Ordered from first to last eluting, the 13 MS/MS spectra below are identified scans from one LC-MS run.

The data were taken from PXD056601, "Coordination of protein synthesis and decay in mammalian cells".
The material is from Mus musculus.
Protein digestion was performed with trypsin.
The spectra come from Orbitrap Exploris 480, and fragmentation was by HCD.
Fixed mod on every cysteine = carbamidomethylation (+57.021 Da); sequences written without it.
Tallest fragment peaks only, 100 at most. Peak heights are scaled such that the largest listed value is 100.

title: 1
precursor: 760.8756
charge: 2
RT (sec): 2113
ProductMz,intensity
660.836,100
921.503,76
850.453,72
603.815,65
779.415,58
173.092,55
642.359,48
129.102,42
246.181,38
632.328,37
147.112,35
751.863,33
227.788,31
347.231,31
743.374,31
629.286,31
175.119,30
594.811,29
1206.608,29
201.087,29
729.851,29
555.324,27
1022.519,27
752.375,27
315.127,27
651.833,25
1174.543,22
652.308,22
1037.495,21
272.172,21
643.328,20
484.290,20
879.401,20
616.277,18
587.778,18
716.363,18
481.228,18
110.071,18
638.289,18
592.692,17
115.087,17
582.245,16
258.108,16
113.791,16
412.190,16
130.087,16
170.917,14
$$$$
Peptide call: AEGGPSTAAHSAHTVK (confident)
Modifications: none; From protein: Deubiquitinating protein VCPIP1 (Vcpip1, Q8CDG3)
Peaks accounted for: y1 at 147.11, y2 at 246.18, y3 at 347.23, y4 at 484.29, y5 at 555.32, y6 at 642.36, y7 at 779.42, y8 at 850.45, y9 at 921.50, y10 at 1022.52, y12 at 1206.61, y12^2 at 603.82, y13^2 at 632.33, y14^2 at 660.84, b2 at 201.09, b3 at 258.11, b4 at 315.13, b5 at 412.19, b10 at 879.40, b13 at 1174.54, b14^2 at 638.29, y1-H2O at 129.10, y1-NH3 at 130.09, y12-H2O^2 at 594.81, y14-H2O^2 at 651.83, y15-H2O^2 at 716.36, b7-H2O at 582.25, b14-H2O^2 at 629.29, a2 at 173.09, prec-H2O^2 at 751.86, prec-NH3^2 at 752.38, imm(H) at 110.07

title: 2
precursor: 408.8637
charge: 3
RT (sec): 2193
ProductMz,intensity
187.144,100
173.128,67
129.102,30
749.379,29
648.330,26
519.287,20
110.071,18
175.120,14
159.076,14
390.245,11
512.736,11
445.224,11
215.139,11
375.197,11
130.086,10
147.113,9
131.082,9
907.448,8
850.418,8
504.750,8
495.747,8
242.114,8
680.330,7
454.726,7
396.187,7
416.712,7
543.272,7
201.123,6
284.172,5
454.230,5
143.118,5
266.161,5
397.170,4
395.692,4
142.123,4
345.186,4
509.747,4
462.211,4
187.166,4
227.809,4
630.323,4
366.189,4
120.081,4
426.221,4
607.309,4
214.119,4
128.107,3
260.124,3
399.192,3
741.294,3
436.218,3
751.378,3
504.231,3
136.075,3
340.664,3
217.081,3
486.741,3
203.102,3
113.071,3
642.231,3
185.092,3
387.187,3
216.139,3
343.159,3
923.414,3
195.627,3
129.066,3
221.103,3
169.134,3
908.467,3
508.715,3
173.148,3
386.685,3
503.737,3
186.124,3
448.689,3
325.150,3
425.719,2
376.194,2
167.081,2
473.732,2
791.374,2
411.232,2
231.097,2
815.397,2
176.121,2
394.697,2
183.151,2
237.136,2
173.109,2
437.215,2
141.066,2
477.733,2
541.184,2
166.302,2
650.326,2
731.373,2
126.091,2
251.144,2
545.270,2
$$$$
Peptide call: SLTDQHCVHK (confident)
Modifications: only the fixed ones; From protein: Nonsense-mediated mRNA decay factor SMG8 (Smg8, Q8VE18)
Peaks accounted for: y1 at 147.11, y2 at 284.17, y4 at 543.27, y5 at 680.33, y7 at 923.41, y7^2 at 462.21, y8^2 at 512.74, b2 at 201.12, y1-H2O at 129.10, y1-NH3 at 130.09, y2-H2O at 266.16, y6-NH3^2 at 396.19, b4-H2O at 399.19, a2 at 173.13, int DQHC at 541.18, imm(H) at 110.07
Probable co-eluting peptide: TLTGTTEESKR [z=3] - y1 at 175.12, b2 at 215.14, y3 at 390.25, y4 at 519.29, y5 at 648.33, y6 at 749.38, y8 at 907.45

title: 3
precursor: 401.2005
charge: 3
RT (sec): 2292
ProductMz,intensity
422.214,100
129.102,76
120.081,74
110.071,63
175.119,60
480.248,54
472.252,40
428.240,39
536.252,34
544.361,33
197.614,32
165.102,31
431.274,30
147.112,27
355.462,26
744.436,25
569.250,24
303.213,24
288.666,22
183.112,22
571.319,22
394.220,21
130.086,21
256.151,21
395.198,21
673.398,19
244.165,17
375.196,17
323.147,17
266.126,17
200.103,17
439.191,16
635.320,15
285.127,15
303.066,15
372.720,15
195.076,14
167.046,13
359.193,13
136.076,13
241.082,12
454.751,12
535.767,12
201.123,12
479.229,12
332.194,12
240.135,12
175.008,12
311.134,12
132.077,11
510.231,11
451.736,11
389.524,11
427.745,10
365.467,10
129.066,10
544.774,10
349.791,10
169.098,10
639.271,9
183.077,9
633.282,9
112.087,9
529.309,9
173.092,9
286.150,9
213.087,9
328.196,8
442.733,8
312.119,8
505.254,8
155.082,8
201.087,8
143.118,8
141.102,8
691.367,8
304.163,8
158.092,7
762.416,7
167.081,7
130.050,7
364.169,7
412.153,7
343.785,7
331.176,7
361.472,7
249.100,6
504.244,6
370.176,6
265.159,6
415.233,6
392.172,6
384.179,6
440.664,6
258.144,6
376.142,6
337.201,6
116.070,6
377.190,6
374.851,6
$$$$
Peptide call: NQGLREEAER (probable)
Modifications: none; From protein: Huntingtin-interacting protein 1-related protein (Hip1r, Q9JKY5)
Peaks accounted for: y1 at 175.12, y2 at 304.16, y3 at 375.20, y4 at 504.24, y5 at 633.28, y6^2 at 395.20, y7^2 at 451.74, y8^2 at 480.25, y1-NH3 at 158.09, y2-H2O at 286.15, y7-H2O^2 at 442.73, y9-NH3^2 at 535.77, imm(R-NH3) at 112.09

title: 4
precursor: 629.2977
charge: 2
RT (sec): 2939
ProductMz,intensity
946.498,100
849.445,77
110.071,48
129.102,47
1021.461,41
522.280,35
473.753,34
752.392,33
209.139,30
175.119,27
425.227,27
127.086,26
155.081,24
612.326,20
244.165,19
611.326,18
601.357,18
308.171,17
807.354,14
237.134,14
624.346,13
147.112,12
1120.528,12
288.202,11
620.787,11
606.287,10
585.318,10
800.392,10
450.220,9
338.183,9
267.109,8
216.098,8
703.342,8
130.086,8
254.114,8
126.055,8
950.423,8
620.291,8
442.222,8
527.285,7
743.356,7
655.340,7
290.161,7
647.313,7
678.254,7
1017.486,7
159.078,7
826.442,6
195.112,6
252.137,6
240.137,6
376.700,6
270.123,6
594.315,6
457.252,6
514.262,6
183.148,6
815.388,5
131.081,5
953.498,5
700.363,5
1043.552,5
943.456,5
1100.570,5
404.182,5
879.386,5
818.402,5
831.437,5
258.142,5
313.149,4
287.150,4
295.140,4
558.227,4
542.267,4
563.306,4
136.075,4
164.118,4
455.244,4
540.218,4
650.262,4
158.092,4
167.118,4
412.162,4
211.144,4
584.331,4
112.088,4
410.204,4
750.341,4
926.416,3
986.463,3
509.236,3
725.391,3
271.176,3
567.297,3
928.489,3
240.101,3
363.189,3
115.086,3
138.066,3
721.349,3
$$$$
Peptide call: HVAAEEVSMER (confident)
Modifications: none; From protein: Germinal-center associated nuclear protein (Mcm3ap, Q9WUU9)
Peaks accounted for: y1 at 175.12, y6 at 750.34, y7 at 879.39, y8 at 950.42, y9 at 1021.46, y10 at 1120.53, b2 at 237.13, b3 at 308.17, y1-NH3 at 158.09, b3-H2O at 290.16, a2 at 209.14, prec-H2O^2 at 620.29, prec-NH3^2 at 620.79, imm(H) at 110.07

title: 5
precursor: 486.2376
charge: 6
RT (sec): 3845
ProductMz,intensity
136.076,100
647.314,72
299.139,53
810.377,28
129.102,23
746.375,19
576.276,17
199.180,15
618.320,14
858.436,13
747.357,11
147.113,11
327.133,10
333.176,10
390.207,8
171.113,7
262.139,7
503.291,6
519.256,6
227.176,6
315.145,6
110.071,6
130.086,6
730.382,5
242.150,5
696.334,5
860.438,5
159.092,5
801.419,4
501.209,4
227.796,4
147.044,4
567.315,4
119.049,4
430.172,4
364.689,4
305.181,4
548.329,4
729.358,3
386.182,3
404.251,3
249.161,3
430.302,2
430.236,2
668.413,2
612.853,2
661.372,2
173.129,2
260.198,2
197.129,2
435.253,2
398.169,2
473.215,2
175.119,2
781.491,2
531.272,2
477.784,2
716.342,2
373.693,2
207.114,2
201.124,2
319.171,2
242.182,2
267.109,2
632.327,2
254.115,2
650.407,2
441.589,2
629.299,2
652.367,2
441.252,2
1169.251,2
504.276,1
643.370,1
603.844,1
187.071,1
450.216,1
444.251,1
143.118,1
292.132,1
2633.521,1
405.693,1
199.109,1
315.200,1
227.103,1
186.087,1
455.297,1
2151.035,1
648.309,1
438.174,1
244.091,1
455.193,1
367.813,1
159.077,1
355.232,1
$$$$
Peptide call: YEHANDDDTSLKSDPEGEKIHTGLLK (probable)
Modifications: none; From protein: Pyridoxal-dependent decarboxylase domain-containing protein 1 (Pdxdc1, Q99K01)
Peaks accounted for: y1 at 147.11, y2 at 260.20, y4 at 430.30, y6 at 668.41, y7 at 781.49, y8^2 at 455.30, y10^2 at 548.33, y11^2 at 612.85, y12^2 at 661.37, y12^3 at 441.25, b3 at 430.17, b4 at 501.21, y1-H2O at 129.10, y1-NH3 at 130.09, y11-H2O^2 at 603.84, y12-H2O^2 at 652.37, a4 at 473.22, int HAND at 438.17, imm(H) at 110.07, imm(Y) at 136.08, y12^3+i at 441.59
Probable co-eluting peptide: YYAGWADK [z=2] - y2 at 262.14, b2 at 327.13, y3 at 333.18, b3 at 398.17, b4 at 455.19, y4 at 519.26, y5 at 576.28, y6 at 647.31, y7 at 810.38

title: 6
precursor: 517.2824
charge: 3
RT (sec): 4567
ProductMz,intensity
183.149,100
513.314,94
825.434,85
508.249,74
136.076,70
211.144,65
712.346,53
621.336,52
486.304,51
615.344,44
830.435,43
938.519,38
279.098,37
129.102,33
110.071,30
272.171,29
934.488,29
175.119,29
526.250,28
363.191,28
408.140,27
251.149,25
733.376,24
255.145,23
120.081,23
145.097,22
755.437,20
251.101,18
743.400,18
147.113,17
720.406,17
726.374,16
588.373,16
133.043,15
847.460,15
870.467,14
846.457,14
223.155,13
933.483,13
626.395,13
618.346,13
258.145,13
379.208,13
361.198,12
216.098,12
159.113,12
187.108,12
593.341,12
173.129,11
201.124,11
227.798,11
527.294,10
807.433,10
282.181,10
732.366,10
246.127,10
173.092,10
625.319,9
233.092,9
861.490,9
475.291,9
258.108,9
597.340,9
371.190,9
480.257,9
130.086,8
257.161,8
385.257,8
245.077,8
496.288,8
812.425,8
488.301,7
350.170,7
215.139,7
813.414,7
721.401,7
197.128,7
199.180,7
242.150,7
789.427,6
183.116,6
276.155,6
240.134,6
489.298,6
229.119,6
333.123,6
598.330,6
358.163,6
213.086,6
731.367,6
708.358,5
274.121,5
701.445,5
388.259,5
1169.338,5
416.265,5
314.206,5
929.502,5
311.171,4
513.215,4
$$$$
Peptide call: HLQELVSQETLPR (confident)
Modifications: none; From protein: Negative elongation factor B (Nelfb, Q8C4Y3)
Peaks accounted for: y1 at 175.12, y2 at 272.17, y3 at 385.26, y4 at 486.30, y5 at 615.34, y6 at 743.40, y7 at 830.44, y8 at 929.50, b2 at 251.15, b3 at 379.21, b4 at 508.25, b5 at 621.34, b5^2 at 311.17, b6 at 720.41, b7 at 807.43, y2-NH3 at 255.15, y5-H2O at 597.34, y6-NH3 at 726.37, y7-H2O at 812.43, y7-NH3 at 813.41, b3-H2O at 361.20, b7-H2O at 789.43, a2 at 223.16, a4 at 480.26, a5 at 593.34, int LQE at 371.19, imm(H) at 110.07
Probable co-eluting peptide: YDEIPAGLR [z=2] - b2 at 279.10, b3 at 408.14, y5 at 513.31, y6 at 626.40, y7 at 755.44, y8 at 870.47

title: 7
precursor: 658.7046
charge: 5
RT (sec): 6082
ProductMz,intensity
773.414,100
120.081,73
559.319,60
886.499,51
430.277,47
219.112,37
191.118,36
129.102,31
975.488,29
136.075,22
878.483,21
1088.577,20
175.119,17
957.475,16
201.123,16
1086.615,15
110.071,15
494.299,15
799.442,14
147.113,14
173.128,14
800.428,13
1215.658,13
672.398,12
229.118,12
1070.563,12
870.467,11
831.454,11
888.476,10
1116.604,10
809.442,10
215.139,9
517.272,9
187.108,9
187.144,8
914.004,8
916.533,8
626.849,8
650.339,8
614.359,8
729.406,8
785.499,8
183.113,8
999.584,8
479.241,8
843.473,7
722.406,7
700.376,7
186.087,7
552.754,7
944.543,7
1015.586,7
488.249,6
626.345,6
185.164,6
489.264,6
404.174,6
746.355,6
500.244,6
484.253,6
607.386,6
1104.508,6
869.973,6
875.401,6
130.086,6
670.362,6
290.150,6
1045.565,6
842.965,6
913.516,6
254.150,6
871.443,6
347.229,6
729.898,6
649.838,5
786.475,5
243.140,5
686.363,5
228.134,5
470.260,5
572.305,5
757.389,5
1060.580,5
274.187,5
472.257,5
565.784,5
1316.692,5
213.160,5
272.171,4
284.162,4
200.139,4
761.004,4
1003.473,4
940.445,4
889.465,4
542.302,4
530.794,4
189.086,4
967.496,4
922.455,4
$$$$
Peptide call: KTLVLDCHYPEDEIGHEDEAESDIFSIK (probable)
Modifications: only the fixed ones; From protein: Complement component 1 Q subcomponent-binding protein, mitochondrial (C1qbp, O35658)
Peaks accounted for: y1 at 147.11, y3 at 347.23, y4 at 494.30, y5 at 607.39, y6 at 722.41, y7 at 809.44, b8 at 967.50, b8^2 at 484.25, b9^2 at 565.78, b19^3 at 761.00, y1-H2O at 129.10, y1-NH3 at 130.09, imm(H) at 110.07, imm(F) at 120.08, imm(Y) at 136.08
Probable co-eluting peptide: FAANINKESIIDVEGVVR [z=3] - y1 at 175.12, b2 at 219.11, y2 at 274.19, b3 at 290.15, y4 at 430.28, b5 at 517.27, y5 at 559.32, y7 at 773.41, y8 at 886.50, b9 at 975.49, y9 at 999.58, y10 at 1086.62, b10 at 1088.58, y11 at 1215.66

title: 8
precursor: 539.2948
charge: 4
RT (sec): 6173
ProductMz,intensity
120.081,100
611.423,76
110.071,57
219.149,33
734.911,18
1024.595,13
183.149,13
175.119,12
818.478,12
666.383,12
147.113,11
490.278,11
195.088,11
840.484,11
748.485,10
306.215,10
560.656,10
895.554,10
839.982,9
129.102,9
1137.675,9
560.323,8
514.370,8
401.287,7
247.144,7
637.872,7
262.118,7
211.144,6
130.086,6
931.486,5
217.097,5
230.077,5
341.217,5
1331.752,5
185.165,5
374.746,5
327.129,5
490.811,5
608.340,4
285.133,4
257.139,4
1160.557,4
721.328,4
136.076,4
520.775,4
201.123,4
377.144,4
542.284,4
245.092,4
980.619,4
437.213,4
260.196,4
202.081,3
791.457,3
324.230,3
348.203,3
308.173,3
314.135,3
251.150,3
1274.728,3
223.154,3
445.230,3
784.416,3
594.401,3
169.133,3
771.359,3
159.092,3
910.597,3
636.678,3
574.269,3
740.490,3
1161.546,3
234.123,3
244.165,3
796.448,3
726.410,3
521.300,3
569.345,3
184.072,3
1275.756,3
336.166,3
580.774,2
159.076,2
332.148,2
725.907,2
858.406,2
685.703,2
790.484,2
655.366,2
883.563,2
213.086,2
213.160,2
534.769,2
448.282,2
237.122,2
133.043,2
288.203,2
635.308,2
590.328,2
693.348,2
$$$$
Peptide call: VFNDPIHGHIEFHPLLIR (confident)
Modifications: none; From protein: Deoxynucleoside triphosphate triphosphohydrolase SAMHD1 (Samhd1, Q60710)
Peaks accounted for: y1 at 175.12, y2 at 288.20, y3 at 401.29, y4 at 514.37, y5 at 611.42, y5^2 at 306.22, y6 at 748.49, y6^2 at 374.75, y7 at 895.55, y7^2 at 448.28, y8 at 1024.60, y9 at 1137.68, y9^2 at 569.35, y10 at 1274.73, y10^2 at 637.87, y11 at 1331.75, y11^2 at 666.38, y12^2 at 734.91, y12^3 at 490.28, y13^2 at 791.46, y14^2 at 839.98, y14^3 at 560.32, y16^3 at 636.68, y17^3 at 685.70, b2 at 247.14, y5-NH3 at 594.40, y12-H2O^2 at 725.91, a2 at 219.15, int PI-CO at 183.15, int HG at 195.09, int ND-CO at 202.08, int PI at 211.14, int DP at 213.09, int IH-CO at 223.15, int ND at 230.08, int FN-CO at 234.12, int IH at 251.15, int FH-CO at 257.14, int FN at 262.12, int FH at 285.13, int IHG at 308.17, int PLL at 324.23, int NDP at 327.13, int HGH at 332.15, int PIH at 348.20, int FND at 377.14, int GHIE at 437.21, int IHGH at 445.23, int PIHGH at 542.28, int PIHGHI at 655.37, imm(H) at 110.07, imm(F) at 120.08, y14^3+i at 560.66, y12-H2O^2+i at 726.41, y14^2+i at 840.48

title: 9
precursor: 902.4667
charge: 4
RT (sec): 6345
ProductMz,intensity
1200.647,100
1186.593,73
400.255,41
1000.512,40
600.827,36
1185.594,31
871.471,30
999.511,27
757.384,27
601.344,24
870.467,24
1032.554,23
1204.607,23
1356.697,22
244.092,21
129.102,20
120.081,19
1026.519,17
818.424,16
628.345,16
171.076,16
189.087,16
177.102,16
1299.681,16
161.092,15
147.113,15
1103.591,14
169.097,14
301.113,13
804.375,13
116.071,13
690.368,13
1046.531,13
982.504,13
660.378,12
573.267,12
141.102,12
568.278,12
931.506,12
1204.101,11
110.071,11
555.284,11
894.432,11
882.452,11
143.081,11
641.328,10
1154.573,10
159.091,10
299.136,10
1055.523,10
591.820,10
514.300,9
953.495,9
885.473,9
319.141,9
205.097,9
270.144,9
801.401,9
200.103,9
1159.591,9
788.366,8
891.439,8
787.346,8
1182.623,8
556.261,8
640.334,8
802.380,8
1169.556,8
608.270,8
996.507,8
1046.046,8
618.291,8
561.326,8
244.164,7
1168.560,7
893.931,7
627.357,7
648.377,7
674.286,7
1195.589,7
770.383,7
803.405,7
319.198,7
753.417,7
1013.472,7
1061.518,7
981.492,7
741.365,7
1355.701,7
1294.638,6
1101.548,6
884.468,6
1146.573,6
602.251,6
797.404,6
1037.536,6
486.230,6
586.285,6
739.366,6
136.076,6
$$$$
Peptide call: STQGAEEVLKTHEEQLKEAQAVPATLQELEATK (probable)
Modifications: none; From protein: Plectin (Plec, Q9QXS1)
Peaks accounted for: y1 at 147.11, y3 at 319.20, y5 at 561.33, y6 at 690.37, y7 at 818.42, y8 at 931.51, y9 at 1032.55, y10 at 1103.59, y11 at 1200.65, y11^2 at 600.83, b2 at 189.09, b12^2 at 641.33, b21^2 at 1154.57, b22^2 at 1204.10, y1-H2O at 129.10, y2-NH3^2 at 116.07, y7-NH3 at 801.40, y11-H2O at 1182.62, y11-H2O^2 at 591.82, b2-H2O at 171.08, b3-H2O at 299.14, b10-NH3 at 1026.52, b22-NH3^2 at 1195.59, a2 at 161.09, int PAT at 270.14, int PATLQE at 640.33, imm(H) at 110.07, b22^2+i at 1204.61
Probable co-eluting peptide: GFNEGLWEIENNPGVK [z=2] - b2 at 205.10, b3 at 319.14, y4 at 400.26, y5 at 514.30, b6 at 618.29, y6 at 628.35, y7 at 757.38, y8 at 870.47, y9 at 999.51, y10 at 1185.59, y12 at 1355.70

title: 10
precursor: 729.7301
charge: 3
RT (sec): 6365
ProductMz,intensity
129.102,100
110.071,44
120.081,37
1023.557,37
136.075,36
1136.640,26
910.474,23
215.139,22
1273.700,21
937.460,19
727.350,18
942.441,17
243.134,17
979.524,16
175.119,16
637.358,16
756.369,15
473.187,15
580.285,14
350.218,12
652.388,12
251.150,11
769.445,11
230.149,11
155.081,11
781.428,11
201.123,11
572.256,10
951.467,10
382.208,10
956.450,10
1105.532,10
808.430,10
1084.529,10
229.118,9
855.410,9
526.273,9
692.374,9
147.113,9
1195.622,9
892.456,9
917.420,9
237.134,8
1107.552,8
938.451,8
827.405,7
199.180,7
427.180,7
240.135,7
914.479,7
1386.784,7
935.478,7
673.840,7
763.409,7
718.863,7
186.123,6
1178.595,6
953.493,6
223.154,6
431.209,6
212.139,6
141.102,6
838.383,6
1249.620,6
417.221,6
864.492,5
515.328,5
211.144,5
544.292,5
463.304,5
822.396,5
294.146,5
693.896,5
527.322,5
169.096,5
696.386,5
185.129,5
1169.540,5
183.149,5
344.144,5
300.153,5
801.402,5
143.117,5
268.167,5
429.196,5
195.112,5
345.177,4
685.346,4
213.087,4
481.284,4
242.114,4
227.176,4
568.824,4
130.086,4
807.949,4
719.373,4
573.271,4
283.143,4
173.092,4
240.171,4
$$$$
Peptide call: TKDDLEVIHLIEEHQLVR (confident)
Modifications: none; From protein: RNA-binding protein Ro60 (RO60, O08848)
Peaks accounted for: y1 at 175.12, y4 at 515.33, y5 at 652.39, y6 at 781.43, y7 at 910.47, y8 at 1023.56, y9 at 1136.64, y9^2 at 568.82, y10 at 1273.70, y10^2 at 637.36, y11 at 1386.78, y11^2 at 693.90, y13^2 at 807.95, y14^2 at 864.49, y16^2 at 979.52, b2 at 230.15, b3 at 345.18, b3^2 at 173.09, b7 at 801.40, b8 at 914.48, b9^2 at 526.27, y7-H2O at 892.46, b2-H2O at 212.14, int DDL at 344.14, int VIH at 350.22, int VIHL at 463.30, int DDLE at 473.19, imm(H) at 110.07
Probable co-eluting peptide: LEGEIKVPDVDISSPGINVEAPDIHM(ox)K [z=4] - y1 at 147.11, b2 at 243.13, y2 at 294.15, b3 at 300.15, b4 at 429.20, y3 at 431.21, y4 at 544.29, y6 at 756.37, b7 at 769.45, y7 at 827.41, y8 at 956.45, b11 at 1195.62

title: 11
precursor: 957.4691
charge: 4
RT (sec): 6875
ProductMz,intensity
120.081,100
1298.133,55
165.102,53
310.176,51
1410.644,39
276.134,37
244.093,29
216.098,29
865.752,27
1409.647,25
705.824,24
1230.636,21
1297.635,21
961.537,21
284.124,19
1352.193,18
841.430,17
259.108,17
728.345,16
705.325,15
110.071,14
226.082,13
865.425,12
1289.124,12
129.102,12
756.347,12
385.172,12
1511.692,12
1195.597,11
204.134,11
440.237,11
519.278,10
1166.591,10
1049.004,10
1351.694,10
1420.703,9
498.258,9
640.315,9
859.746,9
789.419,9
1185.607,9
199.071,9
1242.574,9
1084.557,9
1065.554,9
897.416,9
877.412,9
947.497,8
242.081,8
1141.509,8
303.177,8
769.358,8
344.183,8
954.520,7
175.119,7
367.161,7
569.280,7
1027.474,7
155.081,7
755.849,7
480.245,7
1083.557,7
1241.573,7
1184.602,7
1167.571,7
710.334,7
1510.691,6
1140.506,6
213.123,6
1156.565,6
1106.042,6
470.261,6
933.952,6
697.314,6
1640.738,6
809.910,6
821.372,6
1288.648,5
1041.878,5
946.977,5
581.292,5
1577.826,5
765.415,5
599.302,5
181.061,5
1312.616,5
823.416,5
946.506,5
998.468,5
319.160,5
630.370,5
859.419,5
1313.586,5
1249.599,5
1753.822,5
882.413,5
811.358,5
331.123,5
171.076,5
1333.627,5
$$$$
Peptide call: NESGDMAAVIHPNLQDQDWKPLHPGDPVFVSLDGK (probable)
Modifications: none; From protein: Aspartoacylase (Aspa, Q8R3P0)
Peaks accounted for: y2 at 204.13, y3 at 319.16, y5 at 519.28, y7 at 765.42, y9 at 961.54, y12 at 1230.64, y15 at 1577.83, y15^2 at 789.42, y17^2 at 946.51, y24^2 at 1351.69, b2 at 244.09, b3 at 331.12, y1-H2O at 129.10, b2-H2O at 226.08, a2 at 216.10, int PGDP at 367.16, imm(H) at 110.07, imm(F) at 120.08, y24^2+i at 1352.19
Probable co-eluting peptide: FQPGETLTEILETPATNEQEAEHQR [z=3] - y1 at 175.12, b2 at 276.13, y2 at 303.18, y3 at 440.24, y4 at 569.28, y5 at 640.32, y6 at 769.36, y7 at 897.42, y9 at 1140.51, y12 at 1409.65, y13 at 1510.69

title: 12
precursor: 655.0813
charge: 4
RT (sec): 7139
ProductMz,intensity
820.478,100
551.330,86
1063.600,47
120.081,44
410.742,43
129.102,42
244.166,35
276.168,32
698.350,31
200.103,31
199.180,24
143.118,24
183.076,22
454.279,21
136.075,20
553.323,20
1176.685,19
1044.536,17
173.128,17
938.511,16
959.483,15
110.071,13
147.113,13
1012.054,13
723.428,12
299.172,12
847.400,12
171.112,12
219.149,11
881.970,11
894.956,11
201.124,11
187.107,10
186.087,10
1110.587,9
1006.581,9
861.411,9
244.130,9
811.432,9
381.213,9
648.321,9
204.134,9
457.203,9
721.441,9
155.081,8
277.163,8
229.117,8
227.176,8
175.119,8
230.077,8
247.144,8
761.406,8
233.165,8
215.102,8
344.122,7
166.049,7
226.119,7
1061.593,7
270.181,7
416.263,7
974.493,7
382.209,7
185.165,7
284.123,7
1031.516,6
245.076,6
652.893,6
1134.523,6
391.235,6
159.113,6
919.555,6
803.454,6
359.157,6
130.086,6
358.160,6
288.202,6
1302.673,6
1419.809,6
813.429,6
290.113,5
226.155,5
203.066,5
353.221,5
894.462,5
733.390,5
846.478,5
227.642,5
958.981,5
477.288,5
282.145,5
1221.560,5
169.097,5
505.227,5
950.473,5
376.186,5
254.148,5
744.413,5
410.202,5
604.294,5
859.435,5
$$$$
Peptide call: VDVFREDLCSKTENLLGSYFPK (confident)
Modifications: only the fixed ones; From protein: Proteasome activator complex subunit 1 (Psme1, P97371)
Peaks accounted for: y1 at 147.11, y2 at 244.17, y3 at 391.24, y6 at 698.35, y7 at 811.43, b2 at 215.10, b7 at 861.41, b8 at 974.49, b9 at 1134.52, b10 at 1221.56, b14^2 at 847.40, y1-H2O at 129.10, y1-NH3 at 130.09, y2-H2O at 226.16, y13-H2O^2 at 733.39, a2 at 187.11, imm(F) at 120.08, imm(Y) at 136.08
Probable co-eluting peptide: AQQGIVFLDEVDKIGSVPGIHQLR [z=4] - y1 at 175.12, b2 at 200.10, y2 at 288.20, y3 at 416.26, y4 at 553.32, y6 at 723.43, y7 at 820.48, y9 at 1006.58, y10 at 1063.60, y11 at 1176.69, y13 at 1419.81

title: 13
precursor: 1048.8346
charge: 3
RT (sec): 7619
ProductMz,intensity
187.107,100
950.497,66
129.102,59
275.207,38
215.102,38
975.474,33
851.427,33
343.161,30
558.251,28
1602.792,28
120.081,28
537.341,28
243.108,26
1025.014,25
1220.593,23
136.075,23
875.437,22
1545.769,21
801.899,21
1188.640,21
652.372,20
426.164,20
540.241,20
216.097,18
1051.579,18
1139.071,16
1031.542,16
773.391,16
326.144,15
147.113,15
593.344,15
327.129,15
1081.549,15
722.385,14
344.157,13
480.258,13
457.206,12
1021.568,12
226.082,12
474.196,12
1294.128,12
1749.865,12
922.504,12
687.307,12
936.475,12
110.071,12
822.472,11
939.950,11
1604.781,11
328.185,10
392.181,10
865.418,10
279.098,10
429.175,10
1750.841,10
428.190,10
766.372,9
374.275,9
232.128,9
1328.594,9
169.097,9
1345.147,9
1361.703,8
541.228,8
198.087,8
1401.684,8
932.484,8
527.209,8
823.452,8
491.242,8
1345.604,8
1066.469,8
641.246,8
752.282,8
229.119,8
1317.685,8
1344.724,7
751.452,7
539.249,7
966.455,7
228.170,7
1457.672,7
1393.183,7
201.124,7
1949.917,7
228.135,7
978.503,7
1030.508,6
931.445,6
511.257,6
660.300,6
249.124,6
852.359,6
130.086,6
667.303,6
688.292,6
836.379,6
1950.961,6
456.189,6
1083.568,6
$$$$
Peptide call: DVQNTFYDIVAEFGPMEHTQAVDYVKK (confident)
Modifications: none; From protein: NADPH--cytochrome P450 reductase (Por, P37040)
Peaks accounted for: y1 at 147.11, y2 at 275.21, y3 at 374.28, y4 at 537.34, y5 at 652.37, y7 at 822.47, y9 at 1051.58, y10 at 1188.64, y11 at 1317.69, y13 at 1545.77, y13^2 at 773.39, y14 at 1602.79, y14^2 at 801.90, y15 at 1749.87, y15^2 at 875.44, y16^2 at 939.95, y17 at 1949.92, y17^2 at 975.47, y18^2 at 1025.01, y19^2 at 1081.55, y20^2 at 1139.07, y21^2 at 1220.59, y22^2 at 1294.13, y24^2 at 1401.68, b2 at 215.10, b3 at 343.16, b4 at 457.21, b5 at 558.25, y1-H2O at 129.10, y1-NH3 at 130.09, y16-NH3^2 at 931.45, b5-H2O at 540.24, b5-NH3 at 541.23, b6-H2O at 687.31, b6-NH3 at 688.29, a2 at 187.11, int NT-H2O at 198.09, int DI-CO at 201.12, int NT at 216.10, int VQ at 228.14, int VK at 228.17, int DI at 229.12, int QN at 243.11, int TF at 249.12, int YD at 279.10, int QNT-H2O at 326.14, int DIV at 328.19, int QNT at 344.16, int YDI at 392.18, int FYD at 426.16, int TFYD at 527.21, int FYDI at 539.25, imm(H) at 110.07, imm(F) at 120.08, imm(Y) at 136.08